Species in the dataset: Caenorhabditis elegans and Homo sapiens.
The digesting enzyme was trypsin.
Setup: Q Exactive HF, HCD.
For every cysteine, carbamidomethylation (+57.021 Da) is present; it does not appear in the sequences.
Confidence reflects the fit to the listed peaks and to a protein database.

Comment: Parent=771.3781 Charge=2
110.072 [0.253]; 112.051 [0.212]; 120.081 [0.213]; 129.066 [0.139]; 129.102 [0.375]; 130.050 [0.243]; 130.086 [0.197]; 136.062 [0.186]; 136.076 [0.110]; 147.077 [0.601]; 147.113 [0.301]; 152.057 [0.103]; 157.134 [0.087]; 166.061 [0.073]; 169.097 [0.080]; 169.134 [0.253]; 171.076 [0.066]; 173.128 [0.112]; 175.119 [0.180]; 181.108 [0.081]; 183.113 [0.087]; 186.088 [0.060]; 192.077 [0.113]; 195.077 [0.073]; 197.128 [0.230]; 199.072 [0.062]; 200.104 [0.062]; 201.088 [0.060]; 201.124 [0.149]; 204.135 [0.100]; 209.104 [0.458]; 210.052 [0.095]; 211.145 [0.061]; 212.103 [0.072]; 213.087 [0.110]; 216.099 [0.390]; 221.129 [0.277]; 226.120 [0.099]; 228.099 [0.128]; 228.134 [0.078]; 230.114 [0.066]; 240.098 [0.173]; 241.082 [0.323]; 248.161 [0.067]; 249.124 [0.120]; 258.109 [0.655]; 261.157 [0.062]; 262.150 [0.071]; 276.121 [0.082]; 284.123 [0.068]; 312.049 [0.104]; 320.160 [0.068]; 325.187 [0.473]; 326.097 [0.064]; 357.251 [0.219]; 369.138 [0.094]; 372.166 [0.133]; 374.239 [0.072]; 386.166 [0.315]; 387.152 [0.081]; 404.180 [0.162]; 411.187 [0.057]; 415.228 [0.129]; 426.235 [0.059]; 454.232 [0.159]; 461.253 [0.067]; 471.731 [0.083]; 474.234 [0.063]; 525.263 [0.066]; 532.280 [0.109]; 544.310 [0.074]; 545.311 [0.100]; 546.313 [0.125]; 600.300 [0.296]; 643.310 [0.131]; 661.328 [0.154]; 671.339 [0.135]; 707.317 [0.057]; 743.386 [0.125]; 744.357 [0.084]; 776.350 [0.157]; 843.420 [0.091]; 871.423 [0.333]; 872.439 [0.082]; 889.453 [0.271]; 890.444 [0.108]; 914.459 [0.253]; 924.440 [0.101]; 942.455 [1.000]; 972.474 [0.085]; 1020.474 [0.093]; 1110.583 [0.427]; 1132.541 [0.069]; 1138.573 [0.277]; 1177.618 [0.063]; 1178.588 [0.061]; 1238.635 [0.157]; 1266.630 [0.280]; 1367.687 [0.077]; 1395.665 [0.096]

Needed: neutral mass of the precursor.
By the relation M = (m/z − 1.00728) × 2, M is 1540.742 Da.

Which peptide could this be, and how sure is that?
EERVEEVAPVQEQ [high]

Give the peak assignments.
y1-H2O = 129.066, y1-NH3 = 130.050, y1 = 147.077, b2-H2O = 241.082, y2-H2O = 258.109, y2 = 276.121, int. PVQ = 325.187, y3-H2O = 386.166, y3-NH3 = 387.152, y3 = 404.180, int. PVQE = 454.232, b8^2 = 471.731, y5 = 600.300, b5 = 643.310, y6 = 671.339, a7 = 843.420, b7 = 871.423, a8 = 914.459, b8-H2O = 924.440, b8 = 942.455, a10 = 1110.583, b10 = 1138.573, a11 = 1238.635, b11 = 1266.630, a12 = 1367.687, b12 = 1395.665